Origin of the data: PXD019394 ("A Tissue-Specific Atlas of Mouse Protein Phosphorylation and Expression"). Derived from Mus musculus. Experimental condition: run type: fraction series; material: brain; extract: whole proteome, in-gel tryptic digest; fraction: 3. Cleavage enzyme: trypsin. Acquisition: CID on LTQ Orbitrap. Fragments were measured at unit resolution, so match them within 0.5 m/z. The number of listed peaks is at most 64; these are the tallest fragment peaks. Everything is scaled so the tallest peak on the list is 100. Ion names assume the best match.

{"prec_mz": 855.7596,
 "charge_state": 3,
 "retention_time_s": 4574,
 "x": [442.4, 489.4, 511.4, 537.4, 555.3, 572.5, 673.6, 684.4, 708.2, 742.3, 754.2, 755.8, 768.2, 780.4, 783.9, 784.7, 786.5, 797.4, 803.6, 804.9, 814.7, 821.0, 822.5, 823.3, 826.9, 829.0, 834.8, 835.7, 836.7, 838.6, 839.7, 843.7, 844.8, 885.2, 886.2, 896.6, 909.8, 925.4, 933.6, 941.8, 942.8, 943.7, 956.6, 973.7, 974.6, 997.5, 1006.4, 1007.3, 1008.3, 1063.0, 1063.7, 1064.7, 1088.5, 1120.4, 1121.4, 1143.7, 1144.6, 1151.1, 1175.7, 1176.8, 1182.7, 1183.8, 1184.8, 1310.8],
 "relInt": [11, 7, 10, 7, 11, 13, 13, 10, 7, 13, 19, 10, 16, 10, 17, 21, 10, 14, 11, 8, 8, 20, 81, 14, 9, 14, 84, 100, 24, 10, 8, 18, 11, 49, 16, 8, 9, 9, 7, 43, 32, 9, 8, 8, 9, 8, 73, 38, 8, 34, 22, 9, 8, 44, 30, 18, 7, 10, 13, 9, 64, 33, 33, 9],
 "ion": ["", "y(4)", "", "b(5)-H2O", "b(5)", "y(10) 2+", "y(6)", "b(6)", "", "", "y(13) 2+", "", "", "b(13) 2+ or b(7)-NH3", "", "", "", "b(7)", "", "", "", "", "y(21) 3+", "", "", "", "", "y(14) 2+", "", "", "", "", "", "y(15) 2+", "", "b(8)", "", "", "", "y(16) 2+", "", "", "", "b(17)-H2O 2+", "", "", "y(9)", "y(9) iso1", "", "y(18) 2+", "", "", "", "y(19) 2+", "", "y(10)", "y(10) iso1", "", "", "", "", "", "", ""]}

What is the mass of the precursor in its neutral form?
Result 2564.257 Da; calc: (m/z − 1.00728) × 3.

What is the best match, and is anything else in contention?
  TPQDLEIVYSYLHGM(ox)EALSNLR: confident, 99%

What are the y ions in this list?
y4, y6, y9, y10, y13, y14, y15, y16, y18, y19 and y21.

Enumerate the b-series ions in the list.
b5, b6, b7 and b8.

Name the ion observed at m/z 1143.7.
mz=1143.7; ion=y(10); description=the last 10 residues (HGMEALSNLR), charge 1+